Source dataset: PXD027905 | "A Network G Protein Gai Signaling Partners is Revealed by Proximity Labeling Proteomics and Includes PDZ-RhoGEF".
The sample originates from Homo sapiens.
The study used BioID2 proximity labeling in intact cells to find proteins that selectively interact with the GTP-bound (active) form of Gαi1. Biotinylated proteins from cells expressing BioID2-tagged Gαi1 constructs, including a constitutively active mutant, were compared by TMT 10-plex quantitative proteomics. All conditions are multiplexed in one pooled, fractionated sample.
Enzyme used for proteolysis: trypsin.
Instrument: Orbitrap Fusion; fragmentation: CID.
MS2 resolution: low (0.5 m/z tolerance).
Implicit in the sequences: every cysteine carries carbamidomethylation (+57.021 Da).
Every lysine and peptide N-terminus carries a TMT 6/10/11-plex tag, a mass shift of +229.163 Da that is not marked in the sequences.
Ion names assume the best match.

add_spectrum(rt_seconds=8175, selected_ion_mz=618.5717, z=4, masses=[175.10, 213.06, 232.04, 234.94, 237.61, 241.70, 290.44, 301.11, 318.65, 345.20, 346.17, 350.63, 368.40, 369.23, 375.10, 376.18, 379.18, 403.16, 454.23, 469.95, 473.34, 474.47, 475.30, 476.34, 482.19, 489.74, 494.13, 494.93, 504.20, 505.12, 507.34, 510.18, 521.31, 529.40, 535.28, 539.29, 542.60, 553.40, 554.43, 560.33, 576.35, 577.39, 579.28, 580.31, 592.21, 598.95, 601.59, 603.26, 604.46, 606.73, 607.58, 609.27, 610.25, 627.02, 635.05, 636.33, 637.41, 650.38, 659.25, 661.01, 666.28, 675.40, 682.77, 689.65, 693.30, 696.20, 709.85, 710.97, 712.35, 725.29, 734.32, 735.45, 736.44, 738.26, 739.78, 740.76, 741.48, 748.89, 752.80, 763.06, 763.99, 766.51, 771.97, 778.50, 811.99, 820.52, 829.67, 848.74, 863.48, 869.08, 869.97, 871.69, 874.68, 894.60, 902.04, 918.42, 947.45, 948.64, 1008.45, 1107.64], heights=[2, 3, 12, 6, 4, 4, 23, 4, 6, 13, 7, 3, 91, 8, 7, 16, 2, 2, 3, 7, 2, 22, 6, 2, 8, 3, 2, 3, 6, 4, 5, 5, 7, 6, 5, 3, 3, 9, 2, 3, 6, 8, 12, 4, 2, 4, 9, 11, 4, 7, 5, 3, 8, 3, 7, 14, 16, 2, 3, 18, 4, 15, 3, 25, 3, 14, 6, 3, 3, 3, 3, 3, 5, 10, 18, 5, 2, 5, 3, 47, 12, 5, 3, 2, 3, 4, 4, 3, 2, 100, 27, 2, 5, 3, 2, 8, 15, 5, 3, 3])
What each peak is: {"y1": 175.10, "y2": 232.04, "y5^2": 290.44, "y3": 345.20, "y7^2": 368.40, "y9^2": 474.47, "y4": 482.19, "y5": 579.28, "y5 13C": 580.31, "b7^2 or y16^3": 603.26, "y6": 636.33, "b8^2": 661.01, "b9^2": 689.65, "b10^2": 763.06, "b12^2": 869.08, "b13^2": 918.42, "y9": 947.45, "y9 13C": 948.64}
Candidates:
  YDRLEIWDGFPDVGPHIGR (99%)
Modifications: only the fixed ones; Molecular formula: C111[13C]4H168N29[15N]O31; Monoisotopic mass: 2470.2596 Da; Mass error: -0.8 ppm; Bond coverage: 10 of 18; Organism: Homo sapiens